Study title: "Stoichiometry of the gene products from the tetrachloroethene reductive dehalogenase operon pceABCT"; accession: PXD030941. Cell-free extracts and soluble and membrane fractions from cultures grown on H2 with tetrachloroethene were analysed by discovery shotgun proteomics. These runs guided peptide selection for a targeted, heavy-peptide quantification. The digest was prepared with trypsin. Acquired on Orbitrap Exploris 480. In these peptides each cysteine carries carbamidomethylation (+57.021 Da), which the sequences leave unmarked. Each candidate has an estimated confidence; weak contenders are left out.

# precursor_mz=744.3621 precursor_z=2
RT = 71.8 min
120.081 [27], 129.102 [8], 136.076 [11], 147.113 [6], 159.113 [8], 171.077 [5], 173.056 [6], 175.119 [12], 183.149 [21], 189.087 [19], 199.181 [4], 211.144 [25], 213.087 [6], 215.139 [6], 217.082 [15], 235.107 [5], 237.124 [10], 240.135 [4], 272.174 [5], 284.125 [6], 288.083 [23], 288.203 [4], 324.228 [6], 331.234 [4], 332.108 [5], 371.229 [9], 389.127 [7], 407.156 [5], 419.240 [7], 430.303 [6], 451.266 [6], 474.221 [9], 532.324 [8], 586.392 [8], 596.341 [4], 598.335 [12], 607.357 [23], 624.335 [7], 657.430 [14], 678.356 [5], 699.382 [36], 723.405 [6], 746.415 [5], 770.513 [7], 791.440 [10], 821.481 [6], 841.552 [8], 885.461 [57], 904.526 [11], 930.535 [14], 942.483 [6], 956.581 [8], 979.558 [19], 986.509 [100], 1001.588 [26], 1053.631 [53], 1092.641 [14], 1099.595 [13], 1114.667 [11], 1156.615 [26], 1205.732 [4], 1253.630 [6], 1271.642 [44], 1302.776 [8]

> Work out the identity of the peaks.
175.119 = y1 +R, 288.203 = y2 +L, 451.266 = y3 +Y, 598.335 = y4 +F, 699.382 = y5 +T, 885.461 = y6 +W, 986.509 = y7 +T, 1099.595 = y8 +L, 1156.615 = y9 +G, 1271.642 = y10 +D, 217.082 = b2 +SE, 332.108 = b3 +D, 389.127 = b4 +G, 1253.630 = y10-H2O, 189.087 = a2, 173.056 = int(DG), 215.139 = int(LT), 120.081 = immonium F, 136.076 = immonium Y

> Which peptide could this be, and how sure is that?
SEDGLTWTFYLR
Reliability: almost certain
Not ruled out: nothing close

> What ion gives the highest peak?
m/z 986.509 is y7: the last 7 residues (TWTFYLR), charge 1+.

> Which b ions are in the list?
b2, b3 and b4.